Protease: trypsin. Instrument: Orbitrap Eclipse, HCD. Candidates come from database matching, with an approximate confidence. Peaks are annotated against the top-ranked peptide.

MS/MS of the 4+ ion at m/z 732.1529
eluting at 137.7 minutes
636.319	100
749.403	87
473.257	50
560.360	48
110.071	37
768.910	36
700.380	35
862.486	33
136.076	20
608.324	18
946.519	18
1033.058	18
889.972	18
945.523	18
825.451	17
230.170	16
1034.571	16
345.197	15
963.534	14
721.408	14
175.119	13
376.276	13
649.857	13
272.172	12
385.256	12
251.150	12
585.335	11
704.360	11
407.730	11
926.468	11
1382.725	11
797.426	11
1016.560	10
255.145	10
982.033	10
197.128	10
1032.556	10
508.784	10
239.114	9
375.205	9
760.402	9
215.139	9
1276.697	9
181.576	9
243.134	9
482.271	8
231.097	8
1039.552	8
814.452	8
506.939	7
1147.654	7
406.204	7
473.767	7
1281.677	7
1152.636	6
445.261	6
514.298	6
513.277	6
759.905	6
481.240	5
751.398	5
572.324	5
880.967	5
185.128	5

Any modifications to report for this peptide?
Affirmative: a TMT 6/10/11-plex tag on the N-terminus.

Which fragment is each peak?
mz,ion
175.119,y1 +R
272.172,y2 +P
385.256,y3 +L
514.298,y4 +E
814.452,y7 +SGR
407.730,y7^2
585.335,y10^2 +LLE
649.857,y11^2 +E
700.380,y12^2 +T
768.910,y13^2 +H
825.451,y14^2 +L
889.972,y15^2 +E
946.519,y16^2 +L
982.033,y17^2 +A
1032.556,y18^2 +T
345.197,b1 +[+229.1629]-D
473.257,b2 +Q
636.319,b3 +Y
749.403,b4 +L
862.486,b5 +L
963.534,b6 +T
1034.571,b7 +A
1147.654,b8 +L
1276.697,b9 +E
255.145,y2-17
797.426,y7-17
926.468,y8-17
1039.552,y9-17
1152.636,y10-17
1281.677,y11-17
1382.725,y12-17
759.905,y13-18^2
760.402,y13-17^2
880.967,y15-18^2
945.523,b6-18
1016.560,b7-18
445.261,a2
608.324,a3
721.408,a4
185.128,internal-AL
197.128,internal-LT-18
215.139,internal-LT
231.097,internal-TE
239.114,internal-HT
243.134,internal-LE
251.150,internal-LH
481.240,internal-ELHT
110.071,imm H
136.076,imm Y
230.170,cleaved tag
1033.058,y18^2 M+1

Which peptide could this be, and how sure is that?
[+229.1629]-DQYLLTALELHTELLESGRELPR, 99%

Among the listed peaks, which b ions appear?
b1, b2, b3, b4, b5, b6, b7, b8 and b9.

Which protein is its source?
RAB11-binding protein RELCH (Relch, Q148V7), residues 104 to 126.